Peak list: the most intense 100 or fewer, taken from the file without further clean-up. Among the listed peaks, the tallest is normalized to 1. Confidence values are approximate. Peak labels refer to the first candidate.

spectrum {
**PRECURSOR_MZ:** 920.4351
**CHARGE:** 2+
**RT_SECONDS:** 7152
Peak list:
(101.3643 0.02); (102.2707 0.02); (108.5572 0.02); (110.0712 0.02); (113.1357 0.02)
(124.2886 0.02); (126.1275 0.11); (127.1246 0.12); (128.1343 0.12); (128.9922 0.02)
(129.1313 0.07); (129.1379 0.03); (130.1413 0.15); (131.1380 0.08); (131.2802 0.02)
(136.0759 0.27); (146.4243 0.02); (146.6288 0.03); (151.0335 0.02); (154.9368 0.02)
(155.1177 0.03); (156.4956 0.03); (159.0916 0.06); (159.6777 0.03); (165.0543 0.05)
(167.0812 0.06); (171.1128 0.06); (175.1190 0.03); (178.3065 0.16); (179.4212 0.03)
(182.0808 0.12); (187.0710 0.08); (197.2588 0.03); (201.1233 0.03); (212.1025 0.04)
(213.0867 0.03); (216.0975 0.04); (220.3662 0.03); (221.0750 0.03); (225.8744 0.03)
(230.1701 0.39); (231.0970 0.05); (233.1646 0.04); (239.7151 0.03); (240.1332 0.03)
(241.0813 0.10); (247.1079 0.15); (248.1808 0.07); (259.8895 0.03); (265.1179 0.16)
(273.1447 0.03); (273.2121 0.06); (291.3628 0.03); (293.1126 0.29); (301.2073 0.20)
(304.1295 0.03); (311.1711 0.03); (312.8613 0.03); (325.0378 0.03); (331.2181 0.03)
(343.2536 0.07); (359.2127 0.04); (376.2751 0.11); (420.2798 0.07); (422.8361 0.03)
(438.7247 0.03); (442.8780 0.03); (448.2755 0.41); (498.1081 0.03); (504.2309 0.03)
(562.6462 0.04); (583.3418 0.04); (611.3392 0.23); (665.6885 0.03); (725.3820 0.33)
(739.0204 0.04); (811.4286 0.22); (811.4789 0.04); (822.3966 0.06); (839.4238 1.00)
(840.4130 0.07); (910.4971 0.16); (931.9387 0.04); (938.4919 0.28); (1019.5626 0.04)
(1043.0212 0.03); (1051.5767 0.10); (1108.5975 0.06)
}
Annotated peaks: 182.0808 is y1+; 301.2073 is b1+; 448.2755 is b2+; 611.3392 is b3+; 725.3820 is b4+; 839.4238 is b5+; 938.4919 is b6+; 1051.5767 is b7+; 1108.5975 is b8+; 293.1126 is y2-H2O+; 822.3966 is b5-NH3+; 273.2121 is a1+; 420.2798 is a2+; 583.3418 is a3+; 811.4286 is a5+; 910.4971 is a6+; 171.1128 is int LG; 187.0710 is int GE; 136.0759 is Y immonium; 230.1701 is tag ion; 126.1275 is reporter ion; 127.1246 is reporter ion; 128.1343 is reporter ion; 129.1313 is reporter ion; 129.1379 is reporter ion; 130.1413 is reporter ion; 131.1380 is reporter ion
Assignment: [TMT6plex]-AFYNNVLGEYEEY - near certain, 99%
PTMs: a TMT 6/10/11-plex tag on the N-terminus; Formula: C83[13C]4H119N16[15N]O27; Precursor mass error: -0.5 ppm; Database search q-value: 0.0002; Protein: Ornithine aminotransferase, mitochondrial (Oat, P29758); Location: 114-126; Species: Mus musculus; Cleavage: one end was not made by the enzyme

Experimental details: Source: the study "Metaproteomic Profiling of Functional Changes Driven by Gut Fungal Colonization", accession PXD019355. Species of origin: Mus musculus. Conditions of this sample: material: jejunal tissue. The digestion used trypsin. Recorded with HCD fragmentation (instrument: Orbitrap Fusion Lumos).